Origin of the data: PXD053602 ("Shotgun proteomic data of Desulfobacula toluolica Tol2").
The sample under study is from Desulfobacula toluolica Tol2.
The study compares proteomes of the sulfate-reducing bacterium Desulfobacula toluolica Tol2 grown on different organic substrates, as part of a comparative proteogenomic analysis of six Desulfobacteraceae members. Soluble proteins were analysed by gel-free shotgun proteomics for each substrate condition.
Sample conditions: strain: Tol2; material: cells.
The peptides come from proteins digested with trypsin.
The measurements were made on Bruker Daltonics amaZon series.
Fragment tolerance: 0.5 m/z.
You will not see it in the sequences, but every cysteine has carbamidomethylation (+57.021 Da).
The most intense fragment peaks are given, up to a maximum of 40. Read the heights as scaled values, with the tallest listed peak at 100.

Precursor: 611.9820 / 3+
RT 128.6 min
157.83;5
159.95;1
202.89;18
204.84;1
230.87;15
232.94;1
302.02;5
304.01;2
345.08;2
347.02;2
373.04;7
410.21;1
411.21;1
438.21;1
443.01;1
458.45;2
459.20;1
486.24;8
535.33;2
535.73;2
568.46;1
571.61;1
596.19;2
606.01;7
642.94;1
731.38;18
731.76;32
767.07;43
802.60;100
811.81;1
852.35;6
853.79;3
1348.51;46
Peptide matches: {"MVAALDNPFVLICDKK": 0.90}
Molecular formula: C82H136N20O23S2
Theoretical neutral mass: 1832.9529 Da
Precursor error: -15.6 ppm
Share of listed intensity explained: 83%
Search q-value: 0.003
Peak assignments: y(11)+ (1348.51) | y(12)++ (731.76) | y(13)++ (767.07) | y(14)++ (802.60) | y(15)++ (852.35) | b(2)+ (230.87) | b(3)+ (302.02) | b(5)+ (486.24) | a(2)+ (202.89) | a(4)+ (345.08) | p-H2O+++ (606.01)